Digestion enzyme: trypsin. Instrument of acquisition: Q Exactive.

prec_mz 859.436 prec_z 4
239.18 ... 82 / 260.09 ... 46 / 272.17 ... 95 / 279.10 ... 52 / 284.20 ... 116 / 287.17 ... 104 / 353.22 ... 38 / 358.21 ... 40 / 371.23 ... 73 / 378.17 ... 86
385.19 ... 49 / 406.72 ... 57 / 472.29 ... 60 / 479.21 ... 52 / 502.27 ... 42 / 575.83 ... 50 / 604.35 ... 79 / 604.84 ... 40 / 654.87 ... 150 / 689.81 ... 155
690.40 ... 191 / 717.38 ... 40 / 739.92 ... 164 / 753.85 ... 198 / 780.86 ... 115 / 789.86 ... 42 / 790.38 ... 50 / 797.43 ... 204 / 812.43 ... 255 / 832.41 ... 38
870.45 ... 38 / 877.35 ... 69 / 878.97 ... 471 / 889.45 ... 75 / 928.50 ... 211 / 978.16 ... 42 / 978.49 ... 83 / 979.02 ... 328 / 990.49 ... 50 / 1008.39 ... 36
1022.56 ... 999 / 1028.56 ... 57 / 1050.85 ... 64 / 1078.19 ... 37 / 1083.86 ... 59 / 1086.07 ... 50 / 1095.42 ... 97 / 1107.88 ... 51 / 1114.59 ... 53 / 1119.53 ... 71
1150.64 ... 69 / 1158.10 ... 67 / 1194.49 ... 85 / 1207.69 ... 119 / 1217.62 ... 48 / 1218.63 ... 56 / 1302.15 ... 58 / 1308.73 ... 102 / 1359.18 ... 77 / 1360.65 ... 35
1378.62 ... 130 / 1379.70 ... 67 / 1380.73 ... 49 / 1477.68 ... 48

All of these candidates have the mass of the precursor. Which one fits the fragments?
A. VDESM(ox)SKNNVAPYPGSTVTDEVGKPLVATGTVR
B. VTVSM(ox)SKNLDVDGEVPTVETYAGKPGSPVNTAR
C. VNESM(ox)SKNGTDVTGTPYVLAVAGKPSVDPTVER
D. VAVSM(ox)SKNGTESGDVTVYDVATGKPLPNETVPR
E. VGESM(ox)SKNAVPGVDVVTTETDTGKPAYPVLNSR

D (VAVSM(ox)SKNGTESGDVTVYDVATGKPLPNETVPR). b and y ions with a match: 2 for A, 0 for B, 2 for C, 20 for D and 0 for E.

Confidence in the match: very strong, 99%
Annotated peaks: y2 +PR 272.17, y4 +TV 472.29, y7 +PNE 812.43, y7 2+ 406.72, y9 +PL 1022.56, y10 2+ +K 575.83, y11 +G 1207.69, y11 2+ 604.35, y12 +T 1308.73, y12 2+ 654.87, y14 2+ +VA 739.92, y15 2+ +D 797.43, y16 2+ +Y 878.97, y17 2+ +V 928.50, y18 2+ +T 979.02, y19 2+ +V 1028.56, y20 2+ +D 1086.07, y21 2+ +G 1114.59, y22 2+ +S 1158.10, b16 2+ 790.38, y16-NH3 2+ 870.45, int SGD 260.09, int YD 279.10, int TGK 287.17, int ATGK 358.21, int VYD 378.17, int TVYD 479.21